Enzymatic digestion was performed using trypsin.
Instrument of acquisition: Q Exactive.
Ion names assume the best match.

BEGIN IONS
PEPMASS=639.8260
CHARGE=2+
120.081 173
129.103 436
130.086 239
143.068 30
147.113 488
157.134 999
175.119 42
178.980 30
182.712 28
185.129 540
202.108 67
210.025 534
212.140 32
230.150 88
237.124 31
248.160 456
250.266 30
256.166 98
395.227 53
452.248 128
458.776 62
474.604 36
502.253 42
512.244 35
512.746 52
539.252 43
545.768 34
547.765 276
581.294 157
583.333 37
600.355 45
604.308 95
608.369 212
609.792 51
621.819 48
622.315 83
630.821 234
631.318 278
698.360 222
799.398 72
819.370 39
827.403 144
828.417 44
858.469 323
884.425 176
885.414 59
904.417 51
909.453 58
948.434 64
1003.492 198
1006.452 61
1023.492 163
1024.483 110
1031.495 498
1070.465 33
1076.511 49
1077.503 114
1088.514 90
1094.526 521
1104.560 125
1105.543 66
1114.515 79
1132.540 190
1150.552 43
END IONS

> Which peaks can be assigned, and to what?
120.081 -> immonium F, 129.103 -> y1-H2O, 130.086 -> y1-NH3, 147.113 -> y1, 157.134 -> a2, 185.129 -> b2, 230.150 -> y2-H2O, 248.160 -> y2, 256.166 -> b3, 395.227 -> y3, 452.248 -> y4, 512.244 -> y9^2, 539.252 -> y10-NH3^2, 547.765 -> y10^2, 581.294 -> y5, 583.333 -> b6, 604.308 -> y11^2, 630.821 -> parent-H2O^2, 631.318 -> parent-NH3^2, 698.360 -> b7, 827.403 -> b8, 884.425 -> b9, 909.453 -> y8, 1003.492 -> a10, 1006.452 -> y9-NH3, 1023.492 -> y9, 1031.495 -> b10, 1076.511 -> y10-H2O, 1077.503 -> y10-NH3, 1094.526 -> y10, 1132.540 -> b11

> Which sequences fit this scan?
AIANGRDEGFTK
Confidence: 0.99

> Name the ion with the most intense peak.
The peak at m/z 157.134 is assigned to a2, which represents the first 2 residues (AI), charge 1+, minus CO.

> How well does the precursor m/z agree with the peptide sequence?
A theoretical m/z of 639.8255 puts the error at +0.8 ppm.